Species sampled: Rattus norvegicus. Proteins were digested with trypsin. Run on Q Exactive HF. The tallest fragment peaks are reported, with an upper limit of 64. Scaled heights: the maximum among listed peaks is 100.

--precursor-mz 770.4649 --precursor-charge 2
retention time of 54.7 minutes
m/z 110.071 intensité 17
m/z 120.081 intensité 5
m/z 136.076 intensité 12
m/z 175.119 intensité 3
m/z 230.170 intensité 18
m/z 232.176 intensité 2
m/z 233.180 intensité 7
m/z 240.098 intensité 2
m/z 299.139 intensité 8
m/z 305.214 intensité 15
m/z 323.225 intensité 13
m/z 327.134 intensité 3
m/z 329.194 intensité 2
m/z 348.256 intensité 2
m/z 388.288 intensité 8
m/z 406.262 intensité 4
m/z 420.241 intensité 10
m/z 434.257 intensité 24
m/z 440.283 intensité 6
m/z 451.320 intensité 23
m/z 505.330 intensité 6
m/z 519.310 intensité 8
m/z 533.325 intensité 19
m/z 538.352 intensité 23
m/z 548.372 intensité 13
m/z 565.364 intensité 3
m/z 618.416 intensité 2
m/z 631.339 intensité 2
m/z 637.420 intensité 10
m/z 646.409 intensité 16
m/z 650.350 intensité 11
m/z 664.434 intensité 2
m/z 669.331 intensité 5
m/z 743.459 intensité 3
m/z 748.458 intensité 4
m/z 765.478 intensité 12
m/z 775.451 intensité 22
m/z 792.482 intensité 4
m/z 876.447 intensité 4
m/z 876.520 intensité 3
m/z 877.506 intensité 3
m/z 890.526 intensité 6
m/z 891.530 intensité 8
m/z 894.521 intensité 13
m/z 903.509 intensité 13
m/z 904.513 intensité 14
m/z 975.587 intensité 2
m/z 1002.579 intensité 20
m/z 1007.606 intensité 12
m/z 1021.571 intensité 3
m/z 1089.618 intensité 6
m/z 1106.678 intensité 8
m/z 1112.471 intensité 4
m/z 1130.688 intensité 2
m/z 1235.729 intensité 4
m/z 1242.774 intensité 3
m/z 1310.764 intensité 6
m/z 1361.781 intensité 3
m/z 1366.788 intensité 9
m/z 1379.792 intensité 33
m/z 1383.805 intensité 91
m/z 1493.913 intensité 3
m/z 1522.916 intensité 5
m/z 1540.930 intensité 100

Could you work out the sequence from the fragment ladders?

Converting the precursor at m/z 770.4649 (2+) to neutral mass gives 1538.915 Da.

The y series goes from the C-terminus, and its starting value is water plus a proton (19.018):
y1 451.320: +432.302 = K(+304.21)
y2 538.352: +87.032 = S
y3 637.420: +99.068 = V
y4 765.478: +128.058 = Q
y5 894.521: +129.043 = E
y6 1007.606: +113.085 = L/I
y7 1106.678: +99.072 = V
Remainder from the last y ion to MH+: 433.24 = E with the terminal +304.21

Take a proton (1.007) as the start and read the b series from the N-terminus:
b1 434.257: +433.250 = E with the terminal +304.21
b2 533.325: +99.068 = V
b3 646.409: +113.084 = L/I
b4 775.451: +129.042 = E
b5 903.509: +128.058 = Q
b6 1002.579: +99.070 = V
b7 1089.618: +87.039 = S
Interval from the last b ion to the full peptide (MH+ less H2O): 432.29 = K(+304.21)

Sequence matched: (tmtpro)-EVLEQVSK(tmtpro) (theoretical mass 1538.917 Da). The masses do not tell L from I, so that choice is not read from the ladders.

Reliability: high
Fragment matches: 434.257: b1, 451.320: y1, 538.352: y2, 775.451: b4, 1002.579: b6, 533.325: b2, 646.409: b3, 305.214: whole tag, 904.513: b5 iso1, 903.509: b5, 894.521: y5, 765.478: y4, 1007.606: y6, 637.420: y3, 1106.678: y7, 1089.618: b7, 505.330: a2, 748.458: y4-NH3, 406.262: a1, 618.416: a3
Further peaks fit a co-eluting peptide: (tmtpro)-DVMPEVNK(tmtpro) (2+, m/z 770.44): 519.310: b2, 565.364: y2, 650.350: b3, 664.434: y3, 876.447: b5, 890.526: y5, 1021.571: y6